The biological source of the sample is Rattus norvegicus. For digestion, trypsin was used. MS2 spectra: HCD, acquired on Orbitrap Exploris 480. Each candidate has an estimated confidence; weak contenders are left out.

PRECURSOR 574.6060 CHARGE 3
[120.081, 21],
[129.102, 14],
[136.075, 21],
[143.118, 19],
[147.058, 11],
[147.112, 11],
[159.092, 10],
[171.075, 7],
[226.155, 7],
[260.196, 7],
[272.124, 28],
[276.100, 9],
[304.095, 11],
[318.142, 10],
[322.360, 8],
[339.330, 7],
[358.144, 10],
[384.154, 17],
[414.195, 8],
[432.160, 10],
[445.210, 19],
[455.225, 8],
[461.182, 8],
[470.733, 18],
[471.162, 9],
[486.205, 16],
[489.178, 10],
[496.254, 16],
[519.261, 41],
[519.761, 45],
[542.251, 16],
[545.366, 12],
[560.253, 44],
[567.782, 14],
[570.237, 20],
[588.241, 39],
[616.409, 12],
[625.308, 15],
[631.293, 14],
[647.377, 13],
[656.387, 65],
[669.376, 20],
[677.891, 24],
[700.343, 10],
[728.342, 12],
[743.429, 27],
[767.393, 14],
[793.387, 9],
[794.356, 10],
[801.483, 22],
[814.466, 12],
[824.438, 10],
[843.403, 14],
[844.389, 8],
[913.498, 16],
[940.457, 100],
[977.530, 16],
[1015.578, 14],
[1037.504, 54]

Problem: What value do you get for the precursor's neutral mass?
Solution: Take the m/z, subtract 1.00728, multiply what remains by 3, and you get 1720.796 Da.

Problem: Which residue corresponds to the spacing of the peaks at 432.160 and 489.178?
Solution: That is a gap of 57.018, so it matches glycine (G) (residue mass 57.021).

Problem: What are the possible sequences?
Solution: C[Carbamidomethyl]E[Methyl]GAGVPPPAFEWYK (90%)

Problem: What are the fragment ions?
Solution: 120.081 (immonium F), 129.102 (y1-18), 136.075 (immonium Y), 147.112 (y1), 159.092 (immonium W), 272.124 (E[Methyl]GA internal), 276.100 (a2), 304.095 (b2), 432.160 (b4), 445.210 (PAFE internal), 461.182 (a5), 470.733 (y7(2+)), 471.162 (b5-18), 489.178 (b5), 496.254 (y3), 519.261 (y8(2+)), 519.761 (y8(2+) M+1), 560.253 (a6), 567.782 (y9(2+)), 570.237 (b6-18), 588.241 (b6), 625.308 (y4), 728.342 (PPAFEW internal), 794.356 (PAFEWY internal), 843.403 (y6), 940.457 (y7), 1037.504 (y8)

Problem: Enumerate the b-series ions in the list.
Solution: b2, b4, b5 and b6.

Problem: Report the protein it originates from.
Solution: Neuronal growth regulator 1 (Negr1, Q9Z0J8), residues 239 to 253.

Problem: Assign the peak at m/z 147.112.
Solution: The signal at m/z 147.112 is annotated y1: the last residue (K), charge 1+.